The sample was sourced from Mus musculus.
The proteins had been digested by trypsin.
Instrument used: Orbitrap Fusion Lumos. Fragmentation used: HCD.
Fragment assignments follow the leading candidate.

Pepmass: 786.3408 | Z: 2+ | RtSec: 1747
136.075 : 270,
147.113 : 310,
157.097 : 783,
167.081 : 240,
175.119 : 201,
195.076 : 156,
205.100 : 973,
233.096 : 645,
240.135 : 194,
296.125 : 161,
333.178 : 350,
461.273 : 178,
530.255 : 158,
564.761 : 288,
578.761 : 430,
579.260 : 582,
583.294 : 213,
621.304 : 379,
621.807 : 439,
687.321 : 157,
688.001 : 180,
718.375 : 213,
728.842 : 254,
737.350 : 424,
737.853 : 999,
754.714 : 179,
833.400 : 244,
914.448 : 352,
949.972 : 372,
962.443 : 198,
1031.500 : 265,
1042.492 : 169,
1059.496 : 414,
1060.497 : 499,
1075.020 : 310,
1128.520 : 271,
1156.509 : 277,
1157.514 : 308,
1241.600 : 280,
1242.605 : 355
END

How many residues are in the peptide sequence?
Peptide length = 13 residues.

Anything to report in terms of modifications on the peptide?
Yes, record phosphorylation on S4.

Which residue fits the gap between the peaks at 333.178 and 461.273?
Taking the difference yields 128.095, in agreement with lysine (K), residue mass 128.095.

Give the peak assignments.
147.113 (y1); 333.178 (y3); 461.273 (y4); 718.375 (y6); 833.400 (y7); 962.443 (y8); 1059.496 (y9); 530.255 (y9++); 233.096 (b2); 1128.520 (y10-H3PO4); 564.761 (y10-H3PO4++); 1241.600 (y11-H3PO4); 621.304 (y11-H3PO4++); 205.100 (a2); 737.350 (p-H3PO4++); 621.807 (y11-H3PO4++ M+1); 1060.497 (y9 M+1); 1242.605 (y11-H3PO4 M+1)

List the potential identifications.
TMIS[+79.9663]PEDEQKGEK (confidence 99%)

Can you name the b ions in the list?
b2.

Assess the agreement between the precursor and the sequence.
Error in ppm: +5.4 (calculated m/z 786.3366).

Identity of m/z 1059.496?
Ion: y9. m/z: 1059.496. Corresponds to the last 9 residues (PEDEQKGEK), charge 1+.

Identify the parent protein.
Uncharacterized protein KIAA0513 (Kiaa0513, Q8R0A7), residues 272 to 284; number of other genes with the same peptide: 1.